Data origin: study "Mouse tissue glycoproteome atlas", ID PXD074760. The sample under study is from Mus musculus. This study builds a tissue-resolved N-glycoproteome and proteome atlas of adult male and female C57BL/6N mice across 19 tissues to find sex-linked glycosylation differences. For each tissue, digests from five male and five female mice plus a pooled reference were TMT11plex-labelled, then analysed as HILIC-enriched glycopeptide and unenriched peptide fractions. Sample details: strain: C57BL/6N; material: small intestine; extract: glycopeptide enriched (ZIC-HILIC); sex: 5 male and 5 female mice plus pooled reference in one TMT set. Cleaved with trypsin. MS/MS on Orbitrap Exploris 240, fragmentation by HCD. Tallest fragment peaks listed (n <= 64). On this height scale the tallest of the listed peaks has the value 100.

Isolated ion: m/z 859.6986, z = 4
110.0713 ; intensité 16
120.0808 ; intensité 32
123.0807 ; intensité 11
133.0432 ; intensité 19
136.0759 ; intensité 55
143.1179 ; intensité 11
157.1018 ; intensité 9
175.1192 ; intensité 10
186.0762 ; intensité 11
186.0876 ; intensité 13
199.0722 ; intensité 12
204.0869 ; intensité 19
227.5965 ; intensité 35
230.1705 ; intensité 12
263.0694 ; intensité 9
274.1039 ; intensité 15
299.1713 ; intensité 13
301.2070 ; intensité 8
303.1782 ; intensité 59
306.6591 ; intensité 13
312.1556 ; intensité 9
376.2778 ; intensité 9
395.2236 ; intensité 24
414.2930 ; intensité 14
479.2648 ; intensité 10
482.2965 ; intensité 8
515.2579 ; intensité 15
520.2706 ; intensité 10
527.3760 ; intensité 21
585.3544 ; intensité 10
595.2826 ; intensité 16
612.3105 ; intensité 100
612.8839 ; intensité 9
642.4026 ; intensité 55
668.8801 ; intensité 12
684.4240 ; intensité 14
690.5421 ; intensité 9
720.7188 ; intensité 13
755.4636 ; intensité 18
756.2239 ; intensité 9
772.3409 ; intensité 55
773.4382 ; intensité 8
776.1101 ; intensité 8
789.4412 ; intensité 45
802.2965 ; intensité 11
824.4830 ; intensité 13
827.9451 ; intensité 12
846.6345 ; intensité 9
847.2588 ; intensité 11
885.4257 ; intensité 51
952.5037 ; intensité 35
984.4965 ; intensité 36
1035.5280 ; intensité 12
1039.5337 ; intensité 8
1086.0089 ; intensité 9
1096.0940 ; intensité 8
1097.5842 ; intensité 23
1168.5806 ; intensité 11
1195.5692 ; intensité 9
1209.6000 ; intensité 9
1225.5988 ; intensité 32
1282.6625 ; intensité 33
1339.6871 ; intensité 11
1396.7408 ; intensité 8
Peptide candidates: {"[TMT6plex]-ALIDM[Oxidation]YSEGILDLTEMIGQLVLC[Carbamidomethyl]PPDQR": "99%"}
Molecular formula: C147[13C]4H248N35[15N]O48S3
Monoisotopic mass: 3434.7338 Da
Mass error: +9.1 ppm
Matched intensity: 63%
Cleavages seen: 18 of 27
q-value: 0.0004
Neutral mass: 3434.765 Da
Order not shown by the fragments: I10-I17, G18-Q19, P25-D26
Peak identities: 133.0432 is immonium C(cam), 136.0759 is immonium Y, 175.1192 is y1+, 186.0876 is int. GQ, 230.1705 is whole tag, 263.0694 is int. DM[Oxidation], 274.1039 is int. SEG, 299.1713 is int. IGQ, 301.2070 is b1+, 303.1782 is y2+, 306.6591 is y5++, 414.2930 is b2+, 515.2579 is y4+, 527.3760 is b3+, 595.2826 is y5-NH3+, 612.3105 is y5+, 642.4026 is b4+, 772.3409 is y6+, 789.4412 is b5+, 885.4257 is y7+, 952.5037 is b6+, 984.4965 is y8+, 1039.5337 is b7+, 1097.5842 is y9+, 1168.5806 is b8+, 1225.5988 is b9+, 1282.6625 is y11+